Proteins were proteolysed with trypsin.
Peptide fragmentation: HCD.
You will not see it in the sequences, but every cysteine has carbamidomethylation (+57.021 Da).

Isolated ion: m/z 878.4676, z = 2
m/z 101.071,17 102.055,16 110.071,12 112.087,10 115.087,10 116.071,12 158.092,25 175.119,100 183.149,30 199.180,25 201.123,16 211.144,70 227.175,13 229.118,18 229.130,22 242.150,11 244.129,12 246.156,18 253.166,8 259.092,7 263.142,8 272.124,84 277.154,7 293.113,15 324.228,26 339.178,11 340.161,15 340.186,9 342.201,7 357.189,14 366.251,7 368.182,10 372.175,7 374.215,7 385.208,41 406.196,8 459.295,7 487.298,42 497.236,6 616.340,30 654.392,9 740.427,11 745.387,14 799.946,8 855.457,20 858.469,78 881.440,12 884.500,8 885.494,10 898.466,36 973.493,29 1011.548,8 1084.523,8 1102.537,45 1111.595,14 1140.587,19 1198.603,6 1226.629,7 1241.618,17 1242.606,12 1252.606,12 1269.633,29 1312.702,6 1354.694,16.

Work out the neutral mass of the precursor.
The expression (m/z − 1.00728) × 2 evaluates to 1754.921 Da.

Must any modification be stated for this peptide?
Yes, it has carbamylation on the N-terminus.

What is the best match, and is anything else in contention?
(carb)-DIILREDLEELQAR
Probability correct: 99%

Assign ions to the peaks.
{"175.119": "y1", "272.124": "b2", "858.469": "y7", "1102.537": "y9", "487.298": "y4", "385.208": "b3", "898.466": "b7", "616.340": "y5", "1269.633": "b10", "973.493": "y8", "158.092": "y1-NH3", "199.180": "internal II-CO", "229.130": "y2-NH3", "1140.587": "b9", "246.156": "y2", "229.118": "internal DL", "101.071": "imm Q", "1241.618": "y10-NH3", "1354.694": "y11-NH3", "201.123": "internal DL-CO", "102.055": "imm E", "745.387": "y6", "357.189": "y3-NH3", "227.175": "internal II", "881.440": "b7-NH3", "244.129": "a2", "1252.606": "b10-NH3", "242.150": "internal LQ", "112.087": "imm R-NH3", "654.392": "b5", "1084.523": "y9-H2O", "1011.548": "b8", "259.092": "internal EE", "372.175": "internal LEE", "374.215": "y3"}

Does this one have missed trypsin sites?
Yes: after R5 (1 in all).

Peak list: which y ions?
y1, y2, y3, y4, y5, y6, y7, y8 and y9.